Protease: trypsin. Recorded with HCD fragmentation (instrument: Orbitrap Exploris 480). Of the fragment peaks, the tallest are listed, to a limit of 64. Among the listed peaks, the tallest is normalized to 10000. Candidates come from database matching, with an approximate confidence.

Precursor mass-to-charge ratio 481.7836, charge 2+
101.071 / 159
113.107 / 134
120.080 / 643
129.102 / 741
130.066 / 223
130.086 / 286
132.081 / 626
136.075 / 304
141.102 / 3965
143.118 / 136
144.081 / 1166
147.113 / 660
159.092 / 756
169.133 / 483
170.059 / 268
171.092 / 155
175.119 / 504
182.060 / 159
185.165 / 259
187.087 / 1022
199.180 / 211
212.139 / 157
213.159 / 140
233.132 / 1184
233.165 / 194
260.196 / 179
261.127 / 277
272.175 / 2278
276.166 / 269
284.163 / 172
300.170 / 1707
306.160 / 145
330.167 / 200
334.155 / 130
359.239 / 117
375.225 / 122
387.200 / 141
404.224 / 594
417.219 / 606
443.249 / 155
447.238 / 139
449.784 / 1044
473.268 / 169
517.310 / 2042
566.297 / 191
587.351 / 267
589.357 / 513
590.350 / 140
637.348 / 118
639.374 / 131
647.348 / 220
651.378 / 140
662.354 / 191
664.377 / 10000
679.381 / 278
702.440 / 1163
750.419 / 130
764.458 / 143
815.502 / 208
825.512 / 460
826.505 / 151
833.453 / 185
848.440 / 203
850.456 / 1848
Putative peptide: M[Oxidation]ILSELLK 90%
PTMs: oxidation on M1 | Elemental formula: C43H79N9O13S | Error: +0.9 ppm | Share of listed intensity explained: 15% | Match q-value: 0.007 | Protein match: UDP-N-acetylmuramoyl-L-alanyl-D-glutamate--2,6-diaminopimelate ligase (murE, A0A6N2X3C4) | Protein positions: 1-8 | Order not shown by the fragments: M1-I2, S4-L6
Labelled peaks:
101.071 / 159 = n/a
113.107 / 134 = n/a
120.080 / 643 = n/a
129.102 / 741 = y(1)-H2O
130.066 / 223 = n/a
130.086 / 286 = y(1)-NH3
132.081 / 626 = n/a
136.075 / 304 = n/a
141.102 / 3965 = n/a
143.118 / 136 = n/a
144.081 / 1166 = n/a
147.113 / 660 = y(1)
159.092 / 756 = n/a
169.133 / 483 = n/a
170.059 / 268 = n/a
171.092 / 155 = n/a
175.119 / 504 = n/a
182.060 / 159 = n/a
185.165 / 259 = n/a
187.087 / 1022 = n/a
199.180 / 211 = n/a
212.139 / 157 = n/a
213.159 / 140 = n/a
233.132 / 1184 = a(2)
233.165 / 194 = n/a
260.196 / 179 = y(2)
261.127 / 277 = b(2)
272.175 / 2278 = n/a
276.166 / 269 = n/a
284.163 / 172 = n/a
300.170 / 1707 = n/a
306.160 / 145 = n/a
330.167 / 200 = n/a
334.155 / 130 = n/a
359.239 / 117 = n/a
375.225 / 122 = n/a
387.200 / 141 = n/a
404.224 / 594 = n/a
417.219 / 606 = n/a
443.249 / 155 = n/a
447.238 / 139 = n/a
449.784 / 1044 = p-CH4SO^2
473.268 / 169 = p-NH3^2
517.310 / 2042 = n/a
566.297 / 191 = n/a
587.351 / 267 = n/a
589.357 / 513 = y(5)
590.350 / 140 = n/a
637.348 / 118 = n/a
639.374 / 131 = b(6)-CH4SO
647.348 / 220 = n/a
651.378 / 140 = n/a
662.354 / 191 = n/a
664.377 / 10000 = n/a
679.381 / 278 = n/a
702.440 / 1163 = y(6)
750.419 / 130 = n/a
764.458 / 143 = n/a
815.502 / 208 = n/a
825.512 / 460 = n/a
826.505 / 151 = n/a
833.453 / 185 = n/a
848.440 / 203 = n/a
850.456 / 1848 = n/a
Probable co-eluting peptide: LWFLQTR, 2+, precursor 482.27. Ions: y(1) at 175.119; y(2) at 276.166; b(2) at 300.170; y(3) at 404.224; b(3) at 447.238; y(4) at 517.310; y(5) at 664.377; y(6) at 850.456